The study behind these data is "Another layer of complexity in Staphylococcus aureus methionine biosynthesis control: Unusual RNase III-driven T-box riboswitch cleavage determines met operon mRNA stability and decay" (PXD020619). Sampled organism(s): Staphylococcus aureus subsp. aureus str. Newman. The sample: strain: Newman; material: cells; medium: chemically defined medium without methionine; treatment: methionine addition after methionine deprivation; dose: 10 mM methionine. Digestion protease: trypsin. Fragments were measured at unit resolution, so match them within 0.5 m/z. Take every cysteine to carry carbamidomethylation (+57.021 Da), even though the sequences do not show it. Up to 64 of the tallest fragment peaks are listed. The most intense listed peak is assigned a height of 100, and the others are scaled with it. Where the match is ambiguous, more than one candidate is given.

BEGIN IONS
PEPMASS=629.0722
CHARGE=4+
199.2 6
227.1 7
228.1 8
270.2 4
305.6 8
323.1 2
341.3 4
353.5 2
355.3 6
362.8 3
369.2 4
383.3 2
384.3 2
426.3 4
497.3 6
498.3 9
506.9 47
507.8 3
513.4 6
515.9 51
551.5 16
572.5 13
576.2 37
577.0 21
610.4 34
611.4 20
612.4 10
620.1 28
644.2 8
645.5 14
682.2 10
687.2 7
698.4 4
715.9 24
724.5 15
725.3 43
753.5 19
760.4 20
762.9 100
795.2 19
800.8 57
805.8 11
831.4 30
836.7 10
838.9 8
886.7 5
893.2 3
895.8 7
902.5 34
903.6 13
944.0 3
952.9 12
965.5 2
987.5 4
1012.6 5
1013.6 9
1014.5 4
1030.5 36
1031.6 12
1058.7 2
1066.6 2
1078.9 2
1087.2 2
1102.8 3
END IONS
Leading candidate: ININEYDIHK(+8.01)DPESLNPMINK(+8.01) (99%)
Mods: a heavy SILAC label on K10 and a heavy SILAC label on K21 | Precursor error: -0.2 ppm | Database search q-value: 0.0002 | From protein: Uncharacterized protein (NWMN_0518, A0A0H3K765) | Residues the ladder does not order: Y6-D7, I8-D11, P12-S14, I19-K21
Fragment ions:
513.4: y4
610.4: y5
305.6: y5(2+)
724.5: y6
362.8: y6(2+)
576.2: y10(2+)
551.5: y14(3+)
965.5: y16(2+)
687.2: y17(3+)
725.3: y18(3+)
762.9: y19(3+)
800.8: y20(3+)
228.1: b2
341.3: b3
682.2: b11(2+)
838.9: b14(2+)
895.8: b15(2+)
952.9: b16(2+)
1066.6: b18(2+)
323.1: b3-H2O